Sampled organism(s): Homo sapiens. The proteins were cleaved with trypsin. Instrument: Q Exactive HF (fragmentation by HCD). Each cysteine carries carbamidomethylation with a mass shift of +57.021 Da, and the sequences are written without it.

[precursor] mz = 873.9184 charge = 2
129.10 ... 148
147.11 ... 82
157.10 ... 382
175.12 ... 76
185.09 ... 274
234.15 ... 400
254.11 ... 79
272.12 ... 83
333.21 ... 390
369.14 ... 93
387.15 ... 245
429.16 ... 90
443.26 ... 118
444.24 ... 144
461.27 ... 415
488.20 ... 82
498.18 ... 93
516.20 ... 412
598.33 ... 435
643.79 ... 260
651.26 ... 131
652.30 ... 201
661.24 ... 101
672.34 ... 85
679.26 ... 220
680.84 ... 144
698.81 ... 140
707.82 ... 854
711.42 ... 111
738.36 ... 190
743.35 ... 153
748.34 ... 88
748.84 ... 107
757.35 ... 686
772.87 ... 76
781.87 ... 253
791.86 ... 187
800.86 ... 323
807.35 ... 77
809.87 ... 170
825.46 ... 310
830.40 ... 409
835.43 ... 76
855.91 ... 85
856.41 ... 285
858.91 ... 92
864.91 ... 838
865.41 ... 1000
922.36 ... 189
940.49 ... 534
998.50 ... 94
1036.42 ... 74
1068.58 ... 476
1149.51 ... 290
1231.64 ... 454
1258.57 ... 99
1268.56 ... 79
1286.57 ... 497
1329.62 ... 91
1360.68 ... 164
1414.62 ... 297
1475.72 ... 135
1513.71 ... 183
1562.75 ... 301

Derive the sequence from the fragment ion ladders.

The precursor appears at m/z 873.9184 with charge 2+; its neutral mass is 1745.822 Da.

The y-ion series, read from the C-terminus, with a start of 19.018 (water plus a proton):
y1 147.11: +128.09 = K
y2 234.15: +87.04 = S
y3 333.21: +99.06 = V
y4 461.27: +128.06 = Q
y5 598.33: +137.06 = H
y6 711.42: +113.09 = L/I
y7 825.46: +114.04 = N
y8 940.49: +115.03 = D
y9 1068.58: +128.09 = K
y10 1231.64: +163.06 = Y
y11 1360.68: +129.04 = E
y12 1475.72: +115.04 = D
y13 1562.75: +87.03 = S
Delta (MH+ - last y): 184.08 = tentatively P + S, order unknown

b series from the N-terminal end, starting value H+ (1.007):
b2 185.09: +184.08 = tentatively P + S, order unknown
b3 272.12: +87.03 = S
b4 387.15: +115.03 = D
b5 516.20: +129.05 = E
b6 679.26: +163.06 = Y
b7 807.35: +128.09 = K
b9 1036.42: +229.07 = tentatively D + N, order unknown
b10 1149.51: +113.09 = L/I
b11 1286.57: +137.06 = H
b12 1414.62: +128.05 = Q
b13 1513.71: +99.09 = V
From the final b ion to the whole peptide (MH+ minus water): 215.11 = tentatively K + S, or N + T, or Q + S, order unknown

Result: (184.08 Da)SDEYKDNLHQVSK, incomplete where a mass is shown. Each L may be isoleucine.

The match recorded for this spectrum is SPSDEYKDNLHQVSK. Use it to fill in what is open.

- SP: calculated 184.085, observed 184.08
Calculated mass 1745.822 Da; observed 1745.822 Da.

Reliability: 0.99
Fragment annotation:
y1-H2O 129.10
y1 147.11
a2 157.10
b2 185.09
y2 234.15
b3-H2O 254.11
b3 272.12
y3 333.21
b4-H2O 369.14
b4 387.15
PSDE internal 429.16
y4-H2O 443.26
y4-NH3 444.24
y4 461.27
a5 488.20
b5-H2O 498.18
b5 516.20
y5 598.33
b11(2+) 643.79
a6 651.26
b6-H2O 661.24
b6 679.26
y11(2+) 680.84
b12-H2O(2+) 698.81
b12(2+) 707.82
y6 711.42
y12(2+) 738.36
b13-H2O(2+) 748.34
b13-NH3(2+) 748.84
b13(2+) 757.35
y13-H2O(2+) 772.87
y13(2+) 781.87
b14-H2O(2+) 791.86
b14(2+) 800.86
b7 807.35
y7 825.46
y14(2+) 830.40
p-H2O(2+) 864.91
p-NH3(2+) 865.41
y8 940.49
b9 1036.42
y9 1068.58
b10 1149.51
y10 1231.64
a11 1258.57
b11-H2O 1268.56
b11 1286.57
y11 1360.68
b12 1414.62
y12 1475.72
b13 1513.71
y13 1562.75